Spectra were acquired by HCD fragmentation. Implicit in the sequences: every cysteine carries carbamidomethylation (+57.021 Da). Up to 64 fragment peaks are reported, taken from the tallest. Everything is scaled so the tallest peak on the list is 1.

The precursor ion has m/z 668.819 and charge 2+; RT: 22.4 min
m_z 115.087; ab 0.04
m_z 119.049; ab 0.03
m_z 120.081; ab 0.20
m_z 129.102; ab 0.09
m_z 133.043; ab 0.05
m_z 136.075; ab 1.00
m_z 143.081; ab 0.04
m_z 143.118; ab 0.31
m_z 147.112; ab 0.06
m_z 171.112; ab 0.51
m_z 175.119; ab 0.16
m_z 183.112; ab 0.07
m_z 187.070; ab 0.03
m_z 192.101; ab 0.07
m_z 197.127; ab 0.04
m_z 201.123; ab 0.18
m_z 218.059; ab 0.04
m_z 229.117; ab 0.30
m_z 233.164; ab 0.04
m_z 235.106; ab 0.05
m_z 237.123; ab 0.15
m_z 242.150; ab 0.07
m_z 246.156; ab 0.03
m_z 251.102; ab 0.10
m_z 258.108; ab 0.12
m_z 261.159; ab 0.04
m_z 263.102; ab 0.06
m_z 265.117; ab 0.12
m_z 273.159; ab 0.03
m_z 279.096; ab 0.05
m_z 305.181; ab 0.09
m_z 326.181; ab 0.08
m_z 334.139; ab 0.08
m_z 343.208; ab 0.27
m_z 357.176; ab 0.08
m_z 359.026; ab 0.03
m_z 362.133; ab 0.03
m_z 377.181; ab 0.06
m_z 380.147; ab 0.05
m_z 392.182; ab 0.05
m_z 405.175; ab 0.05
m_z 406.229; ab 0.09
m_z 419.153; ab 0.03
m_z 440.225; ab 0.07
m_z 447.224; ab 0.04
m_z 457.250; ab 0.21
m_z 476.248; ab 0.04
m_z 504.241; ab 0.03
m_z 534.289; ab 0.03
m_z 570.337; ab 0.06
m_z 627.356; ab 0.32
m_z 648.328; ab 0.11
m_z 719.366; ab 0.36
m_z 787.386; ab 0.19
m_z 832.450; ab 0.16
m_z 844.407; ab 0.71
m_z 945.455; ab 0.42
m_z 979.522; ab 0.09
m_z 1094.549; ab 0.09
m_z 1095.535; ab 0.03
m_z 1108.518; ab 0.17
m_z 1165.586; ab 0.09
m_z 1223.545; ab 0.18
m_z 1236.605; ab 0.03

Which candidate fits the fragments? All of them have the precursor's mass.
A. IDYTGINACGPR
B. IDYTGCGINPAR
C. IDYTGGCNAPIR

Result: B, IDYTGCGINPAR. Count the b and y ions that match: 8 for A, 13 for B and 9 for C.

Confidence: 99%
Annotated peaks: y1 (175.119); y2 (246.156); y3 (343.208); y4 (457.250); y5 (570.337); y6 (627.356); y7 (787.386); y8 (844.407); y9 (945.455); y10 (1108.518); y11 (1223.545); b2 (229.117); b3 (392.182); y3-NH3 (326.181); y4-NH3 (440.225); a2 (201.123); int GI-CO (143.118); int GI (171.112); int GC (218.059); int YT-CO (237.123); int DY-CO (251.102); int YT (265.117); int DY (279.096); int DYT-H2O (362.133); int DYT (380.147); imm C(cam) (133.043); imm Y (136.075)